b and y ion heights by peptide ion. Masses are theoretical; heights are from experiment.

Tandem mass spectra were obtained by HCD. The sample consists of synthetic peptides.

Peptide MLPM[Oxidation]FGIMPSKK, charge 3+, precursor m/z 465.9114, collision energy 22
147.11	1	y1
230.15	2	y4++
245.13	11	b2
275.21	1	y2
295.67	1	y5++
342.18	1	b3
352.21	1	y6++
362.24	1	y3
380.72	1	y7++
454.26	1	y8++
459.29	8	y4
489.22	1	b4
527.77	1	y9++
576.30	100	y10++
590.33	2	y5
632.84	7	y11++
636.29	1	b5
693.31	2	b6
703.42	1	y6
760.44	1	y7
806.39	2	b7
907.51	2	y8
937.43	1	b8
1054.54	1	y9

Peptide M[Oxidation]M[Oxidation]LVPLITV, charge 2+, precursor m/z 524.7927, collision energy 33
118.09	48	y1
219.13	100	y2
295.08	34	b2
408.16	66	b3
507.23	87	b4
717.37	53	b6

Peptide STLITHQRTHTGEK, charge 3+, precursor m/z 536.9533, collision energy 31
189.09	26	b2
302.17	5	b3
547.28	19	y9++
597.80	81	y10++
654.34	81	y11++
710.89	100	y12++

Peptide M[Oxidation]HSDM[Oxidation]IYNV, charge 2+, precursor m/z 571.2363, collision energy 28
118.09	14	y1
232.13	25	y2
285.10	12	b2
487.16	16	b4
634.20	46	b5
747.28	100	b6
910.34	27	b7
1024.39	12	b8

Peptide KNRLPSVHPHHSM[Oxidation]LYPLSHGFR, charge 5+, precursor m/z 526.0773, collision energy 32
175.12	76	y1
258.64	58	y4++
302.15	32	y5++
305.20	5	b5++
322.19	9	y2
348.71	6	b6++
379.21	97	y3
398.25	6	b7++
399.25	5	b3
407.22	67	y7++
435.24	12	b11+++
441.89	6	y11+++
464.25	22	b12+++
466.77	56	b8++
487.57	19	y12+++
488.75	21	y8++
513.27	100	b13+++
516.27	64	y4
533.26	8	y13+++
545.30	32	y9++
550.96	63	b14+++
565.61	18	y14+++
583.83	31	b10++
603.30	93	y5
605.31	22	b15+++
611.30	6	y15+++
652.36	14	b11++
662.33	9	y11++
675.36	8	b17+++
716.38	25	y6
730.86	13	y12++
769.39	13	b13++
795.48	14	b7
813.44	68	y7
825.94	12	b14++
907.47	20	b15++
932.54	7	b8

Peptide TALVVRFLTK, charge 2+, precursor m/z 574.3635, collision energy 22
147.11	30	y1
173.09	38	b2
248.16	43	y2
286.18	37	b3
361.24	4	y3
385.24	19	b4
431.78	10	y7++
450.79	3	b8++
484.31	4	b5
488.32	100	y8++
501.31	9	b9++
508.31	7	y4
523.84	15	y9++
640.41	9	b6
664.41	16	y5
763.48	43	y6
862.55	36	y7
900.57	36	b8
975.63	22	y8
1001.61	37	b9

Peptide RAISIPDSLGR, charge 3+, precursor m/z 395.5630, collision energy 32
175.12	24	y1
228.15	5	b2
232.14	14	y2
322.67	43	y6++
341.23	10	b3
345.22	6	y3
428.26	100	b4
432.26	89	y4
541.35	36	b5
547.28	79	y5
644.34	55	y6

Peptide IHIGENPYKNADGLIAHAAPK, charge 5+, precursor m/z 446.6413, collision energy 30
147.11	25	y1
244.17	47	y2
251.15	100	b2
262.15	26	y5++
275.65	5	b5++
297.67	21	y6++
315.20	8	y3
354.21	41	y7++
364.23	32	b3
386.24	24	y4
421.26	23	b4
439.27	25	y9++
496.78	16	y10++
522.62	23	y15+++
523.30	36	y5
532.30	6	y11++
550.30	38	b5
589.32	6	y12++
594.34	50	y6
619.32	6	b11++
653.37	15	y13++
664.34	28	b6
707.42	27	y7

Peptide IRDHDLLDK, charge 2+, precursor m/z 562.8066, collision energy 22
147.11	92	y1
262.14	55	y2
375.22	21	y3
385.22	45	b3
488.31	88	y4
489.75	100	b8++
637.31	92	b5
740.39	21	y6
750.39	27	b6
863.47	55	b7
978.50	95	b8

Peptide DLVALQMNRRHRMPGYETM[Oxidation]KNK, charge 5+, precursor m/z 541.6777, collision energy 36
131.08	1	y2++
147.11	56	y1
229.12	100	b2
261.16	56	y2
268.65	2	y4++
319.17	7	y5++
328.19	10	b3
389.25	10	y3
399.22	4	b4
521.28	3	b9++
536.29	6	y4
541.29	13	b13+++
555.28	4	y13+++
599.33	48	b10++
607.31	3	y14+++
637.33	5	y5
645.32	6	y15+++
647.00	4	b16+++
690.02	14	b17+++
723.70	18	b18+++
754.36	4	y12++
772.71	6	b19+++

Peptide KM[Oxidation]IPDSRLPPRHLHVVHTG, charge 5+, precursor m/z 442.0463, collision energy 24
177.09	20	y2
256.64	9	y5++
276.14	3	b2
314.15	3	y3
325.17	2	y6++
381.72	3	y7++
389.22	10	b3
413.21	8	y4
417.24	3	y11+++
436.58	11	b11+++
482.27	3	b12+++
512.28	13	y5
535.97	4	y14+++
565.65	12	b14+++
601.30	100	b5
606.67	16	y16+++
631.69	13	b16+++